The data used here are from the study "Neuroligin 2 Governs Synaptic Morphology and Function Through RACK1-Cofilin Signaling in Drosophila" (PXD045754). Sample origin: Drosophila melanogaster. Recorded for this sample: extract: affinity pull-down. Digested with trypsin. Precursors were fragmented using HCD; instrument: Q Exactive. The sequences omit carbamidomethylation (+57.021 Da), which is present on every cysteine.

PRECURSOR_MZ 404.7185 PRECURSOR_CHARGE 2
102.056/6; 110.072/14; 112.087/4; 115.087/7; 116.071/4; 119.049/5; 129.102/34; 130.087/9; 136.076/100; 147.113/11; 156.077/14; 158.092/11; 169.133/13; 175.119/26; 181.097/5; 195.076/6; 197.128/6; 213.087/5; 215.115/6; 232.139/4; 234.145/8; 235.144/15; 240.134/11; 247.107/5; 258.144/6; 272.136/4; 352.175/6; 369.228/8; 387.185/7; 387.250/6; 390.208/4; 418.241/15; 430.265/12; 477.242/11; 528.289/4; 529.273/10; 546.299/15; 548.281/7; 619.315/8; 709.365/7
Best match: VYQSVGR (confidence 99%)
PTMs: none | Monoisotopic mass: 807.4239 Da | Precursor error: -1.8 ppm | Explained intensity: 48% | Bond coverage: 5 of 6 | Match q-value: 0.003 | From protein: GEO07746p1 (Pfdn1, Q9VMH8) | Location: 59-65 | Observed mass: 807.422 Da | Stretches of unproven order: S4-V5
Annotated peaks:
102.056/6 "unassigned"; 110.072/14 "unassigned"; 112.087/4 "Imm-R-NH3"; 115.087/7 "unassigned"; 116.071/4 "unassigned"; 119.049/5 "unassigned"; 129.102/34 "unassigned"; 130.087/9 "unassigned"; 136.076/100 "Imm-Y"; 147.113/11 "unassigned"; 156.077/14 "unassigned"; 158.092/11 "y1-NH3"; 169.133/13 "unassigned"; 175.119/26 "y1"; 181.097/5 "unassigned"; 195.076/6 "unassigned"; 197.128/6 "unassigned"; 213.087/5 "unassigned"; 215.115/6 "y2-NH3"; 232.139/4 "y2"; 234.145/8 "unassigned"; 235.144/15 "a2"; 240.134/11 "unassigned"; 247.107/5 "unassigned"; 258.144/6 "unassigned"; 272.136/4 "unassigned"; 352.175/6 "unassigned"; 369.228/8 "unassigned"; 387.185/7 "unassigned"; 387.250/6 "unassigned"; 390.208/4 "unassigned"; 418.241/15 "y4"; 430.265/12 "unassigned"; 477.242/11 "unassigned"; 528.289/4 "y5-H2O"; 529.273/10 "y5-NH3"; 546.299/15 "y5"; 548.281/7 "unassigned"; 619.315/8 "unassigned"; 709.365/7 "y6"